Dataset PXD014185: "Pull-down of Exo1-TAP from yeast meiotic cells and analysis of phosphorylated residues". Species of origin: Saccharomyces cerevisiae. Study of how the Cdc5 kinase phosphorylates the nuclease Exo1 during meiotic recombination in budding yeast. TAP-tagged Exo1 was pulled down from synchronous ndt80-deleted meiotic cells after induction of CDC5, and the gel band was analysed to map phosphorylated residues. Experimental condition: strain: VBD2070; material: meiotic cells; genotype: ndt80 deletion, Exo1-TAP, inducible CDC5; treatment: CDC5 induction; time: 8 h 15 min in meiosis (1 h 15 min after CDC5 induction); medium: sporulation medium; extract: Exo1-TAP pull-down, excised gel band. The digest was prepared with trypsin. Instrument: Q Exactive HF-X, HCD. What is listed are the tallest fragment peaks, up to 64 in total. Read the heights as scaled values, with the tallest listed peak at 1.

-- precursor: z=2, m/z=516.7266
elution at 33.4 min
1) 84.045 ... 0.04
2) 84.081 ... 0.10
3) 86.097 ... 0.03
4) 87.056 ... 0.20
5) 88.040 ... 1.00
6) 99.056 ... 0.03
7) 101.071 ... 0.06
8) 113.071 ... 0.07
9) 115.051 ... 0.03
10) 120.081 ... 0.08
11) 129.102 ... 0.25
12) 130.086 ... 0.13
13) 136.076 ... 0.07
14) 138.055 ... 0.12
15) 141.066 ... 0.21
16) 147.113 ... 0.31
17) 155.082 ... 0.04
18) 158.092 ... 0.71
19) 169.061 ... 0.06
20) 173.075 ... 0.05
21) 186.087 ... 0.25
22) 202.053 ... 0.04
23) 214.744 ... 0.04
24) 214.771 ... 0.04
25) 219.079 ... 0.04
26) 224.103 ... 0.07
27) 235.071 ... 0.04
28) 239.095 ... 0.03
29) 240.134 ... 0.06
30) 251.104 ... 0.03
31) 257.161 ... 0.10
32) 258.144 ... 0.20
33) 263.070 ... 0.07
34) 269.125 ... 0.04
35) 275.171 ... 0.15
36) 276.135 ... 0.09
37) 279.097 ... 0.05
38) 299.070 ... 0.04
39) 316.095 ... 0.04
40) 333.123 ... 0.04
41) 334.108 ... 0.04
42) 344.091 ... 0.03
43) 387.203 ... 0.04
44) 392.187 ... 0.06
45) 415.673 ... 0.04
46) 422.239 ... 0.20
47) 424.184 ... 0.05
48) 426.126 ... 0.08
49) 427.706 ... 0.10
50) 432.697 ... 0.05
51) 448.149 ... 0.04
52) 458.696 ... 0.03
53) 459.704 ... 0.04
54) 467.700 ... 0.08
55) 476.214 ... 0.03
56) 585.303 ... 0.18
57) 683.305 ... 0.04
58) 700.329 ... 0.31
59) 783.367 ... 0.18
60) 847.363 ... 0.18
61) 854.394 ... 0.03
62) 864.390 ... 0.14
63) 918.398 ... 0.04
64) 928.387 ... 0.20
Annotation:
immonium Q-NH3 84.045
immonium K-NH3 84.081
a1 87.056
immonium D 88.040
immonium Q 101.071
immonium F 120.081
y1-H2O 129.102
y1-NH3 130.086
immonium Y 136.076
y1 147.113
a2 158.092
b2-NH3 169.061
b2 186.087
AM[Oxidation] internal 219.079
DY-CO internal 251.104
y2-H2O 257.161
y2-NH3 258.144
M[Oxidation]D internal 263.070
b3-CH4SO 269.125
y2 275.171
FQ internal 276.135
DY internal 279.097
b3-NH3 316.095
b3 333.123
AM[Oxidation]D internal 334.108
y6-CH4SO++ 392.187
y6-NH3++ 415.673
y3 422.239
y6++ 424.184
y7-CH4SO++ 427.706
b4 448.149
y7++ 459.704
y4 585.303
y5-NH3 683.305
y5 700.329
y6-CH4SO 783.367
y6 847.363
y7 918.398
Candidates, best first:
* NAM[Oxidation]DYFQK (confident, 99%)
Chemical formula: C45H65N11O15S
Theoretical neutral mass: 1031.4382 Da
Precursor error: +0.4 ppm
Cleavages seen: 7 of 7
From protein: Exodeoxyribonuclease 1 (EXO1, P39875)
Measured neutral mass: 1031.439 Da